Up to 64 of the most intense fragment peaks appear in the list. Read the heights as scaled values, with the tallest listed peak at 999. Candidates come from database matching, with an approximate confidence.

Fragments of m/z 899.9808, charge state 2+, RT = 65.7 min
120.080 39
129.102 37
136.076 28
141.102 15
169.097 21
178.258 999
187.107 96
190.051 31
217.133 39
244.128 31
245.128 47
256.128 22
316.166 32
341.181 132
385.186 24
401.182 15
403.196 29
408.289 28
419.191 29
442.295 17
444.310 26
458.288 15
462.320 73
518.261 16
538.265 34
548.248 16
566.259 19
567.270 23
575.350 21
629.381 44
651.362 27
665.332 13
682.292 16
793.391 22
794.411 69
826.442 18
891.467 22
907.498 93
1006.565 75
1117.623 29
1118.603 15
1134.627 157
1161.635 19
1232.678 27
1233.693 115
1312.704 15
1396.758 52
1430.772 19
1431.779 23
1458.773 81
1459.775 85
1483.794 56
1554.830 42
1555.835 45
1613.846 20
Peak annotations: 187.107: y2 +PA, 244.128: y3 +G, 341.181: y4 +P, 567.270: y6 +PE, 794.411: y8 +RA, 907.498: y9 +I, 1006.565: y10 +V, 1134.627: y11 +Q, 1233.693: y12 +V, 1396.758: y13 +Y, 1483.794: y14 +S, 1554.830: y15 +A, 826.442: y16²⁺ +P, 245.128: b2 +FP, 316.166: b3 +A, 403.196: b4 +S, 566.259: b5 +Y, 665.332: b6 +V, 793.391: b7 +Q, 1161.635: b10 +VIR, 1232.678: b11 +A, 1458.773: b13 +PE, 1555.835: b14 +P, 169.097: y2-H2O, 385.186: b4-H2O, 548.248: b5-H2O, 1312.704: b12-NH3, 217.133: a2, 538.265: a5, 1430.772: a13, 891.467: parent-NH3²⁺, 256.128: internal PAS, 419.191: internal PASY, 518.261: internal PASYV, 120.080: immonium F, 136.076: immonium Y, 1431.779: a13 M+1, 1459.775: b13 M+1
ID: FPASYVQVIRAPEPGPA
Certainty: high
Modifications: none
Calculated monoisotopic mass: 1797.9414 Da
Explained intensity: 55%
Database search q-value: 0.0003
Observed mass: 1797.947 Da

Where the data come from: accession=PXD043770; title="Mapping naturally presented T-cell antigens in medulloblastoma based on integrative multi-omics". Sample: Homo sapiens. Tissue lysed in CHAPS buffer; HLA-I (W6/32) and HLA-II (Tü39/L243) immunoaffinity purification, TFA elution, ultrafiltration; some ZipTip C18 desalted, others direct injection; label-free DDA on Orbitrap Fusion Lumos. Conditions of this sample: material: brain tumor tissue; clinical group: medulloblastoma; extract: HLA class II immunoprecipitation (Tü39 and L243). The peptides were analyzed without enzymatic digestion. Spectra were recorded on Orbitrap Fusion Lumos using HCD fragmentation.